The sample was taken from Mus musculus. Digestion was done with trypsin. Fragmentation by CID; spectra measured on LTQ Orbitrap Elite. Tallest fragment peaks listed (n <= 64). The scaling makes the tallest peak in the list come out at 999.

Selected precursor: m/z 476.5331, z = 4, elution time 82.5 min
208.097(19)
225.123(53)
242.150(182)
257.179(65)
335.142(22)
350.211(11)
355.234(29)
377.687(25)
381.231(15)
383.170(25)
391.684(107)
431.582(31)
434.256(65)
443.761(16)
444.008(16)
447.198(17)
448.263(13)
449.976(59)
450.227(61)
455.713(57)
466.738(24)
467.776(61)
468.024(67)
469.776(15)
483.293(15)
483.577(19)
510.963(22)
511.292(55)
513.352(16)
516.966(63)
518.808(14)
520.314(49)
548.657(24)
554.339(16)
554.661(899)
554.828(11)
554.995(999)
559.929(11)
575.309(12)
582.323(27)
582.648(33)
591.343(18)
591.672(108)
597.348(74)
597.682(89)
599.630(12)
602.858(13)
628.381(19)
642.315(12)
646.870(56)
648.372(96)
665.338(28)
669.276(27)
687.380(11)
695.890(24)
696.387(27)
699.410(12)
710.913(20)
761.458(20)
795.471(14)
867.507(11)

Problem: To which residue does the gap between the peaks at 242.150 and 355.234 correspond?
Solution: The gap comes to 113.084. The residue that fits is leucine or isoleucine (L/I), residue mass 113.084.

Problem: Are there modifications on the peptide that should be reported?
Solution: No modification to report.

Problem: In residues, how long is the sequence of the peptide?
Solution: The peptide is 18 residues long.

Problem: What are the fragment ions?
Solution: {"513.352": "y4", "257.179": "y4 2+", "628.381": "y5 +D", "699.410": "y6 +A", "350.211": "y6 2+", "867.507": "y8 +PA", "434.256": "y8 2+", "469.776": "y9 2+ +A", "554.828": "y11 2+ +GL", "646.870": "y13 2+ +PS", "431.582": "y13 3+", "710.913": "y14 2+ +K", "516.966": "y15 3+ +Q", "554.661": "y16 3+ +L", "597.348": "y17 3+ +Q", "448.263": "y17 4+", "242.150": "b2 +LQ", "355.234": "b3 +L", "483.293": "b4 +Q", "795.471": "b7 +KPS", "518.808": "b10 2+ +GLA", "602.858": "b12 2+ +PA", "695.890": "b14 2+ +AD", "225.123": "b2-NH3", "687.380": "b14-NH3 2+", "554.995": "y16 3+ isotope", "597.682": "y17 3+ isotope", "696.387": "b14 2+ isotope"}

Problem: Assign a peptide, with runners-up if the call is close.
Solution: LQLQKPSGLAPAADLRPK [99%]